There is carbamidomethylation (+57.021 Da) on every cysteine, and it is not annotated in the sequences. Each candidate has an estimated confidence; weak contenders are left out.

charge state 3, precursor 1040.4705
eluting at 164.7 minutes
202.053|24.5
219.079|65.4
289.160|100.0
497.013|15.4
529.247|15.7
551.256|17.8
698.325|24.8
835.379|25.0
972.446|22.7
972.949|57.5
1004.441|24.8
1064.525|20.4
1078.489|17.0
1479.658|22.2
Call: AM[+15.9949]FNDGVLTFPAM[+15.9949]NVNDADTKHFFDNR (probable)
Mods: oxidation on M2 and oxidation on M13
Chemical formula: C136H199N37O44S2
Theoretical neutral mass: 3118.3913 Da
Error: -0.5 ppm
Matched intensity: 71%
Cleavages seen: 8 of 26
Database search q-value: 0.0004
Measured neutral mass: 3118.390 Da
Peak labels: 289.160 is y2, 219.079 is b2, 835.379 is y6, 698.325 is y5, 1004.441 is y17²⁺, 972.446 is y17-CH4SO²⁺, 1479.658 is y12, 1064.525 is y8, 551.256 is y4

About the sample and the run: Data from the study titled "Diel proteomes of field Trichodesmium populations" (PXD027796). The digestion used trypsin. Recorded on Q Exactive HF.